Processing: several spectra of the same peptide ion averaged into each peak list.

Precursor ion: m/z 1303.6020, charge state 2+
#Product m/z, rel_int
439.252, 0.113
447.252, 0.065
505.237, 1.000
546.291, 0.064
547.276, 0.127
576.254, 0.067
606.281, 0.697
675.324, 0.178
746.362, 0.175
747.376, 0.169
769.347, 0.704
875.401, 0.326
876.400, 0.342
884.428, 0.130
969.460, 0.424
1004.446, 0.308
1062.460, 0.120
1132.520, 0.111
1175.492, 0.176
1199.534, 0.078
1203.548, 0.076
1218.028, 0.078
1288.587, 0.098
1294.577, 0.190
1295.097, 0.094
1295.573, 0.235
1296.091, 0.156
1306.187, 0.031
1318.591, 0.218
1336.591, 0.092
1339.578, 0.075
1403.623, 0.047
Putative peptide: VFDIAEAEEGNIDAYSIYTPTC[+57.0215]K - 99%
Elemental formula: C115H172N26O41S; Share of listed intensity explained: 80%; Bonds covered: 13 of 22; Residues whose order the peaks leave open: V1-A5, G10-N11, S16-I17, P20-K23
Peaks accounted for:
  505.237 y4
  546.291 b5
  606.281 y5
  675.324 b6
  746.362 b7
  747.376 b7 iso1
  769.347 y6
  875.401 b8
  876.400 b8 iso1
  969.460 y8
  1004.446 b9
  1132.520 y9
  1175.492 b11
  1203.548 y10
  1288.587 b12
  1294.577 p-H2O++
  1295.097 p-H2O++ iso1
  1318.591 y11
  1403.623 b13

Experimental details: The sample was taken from Zea mays. Fragmentation method: CID.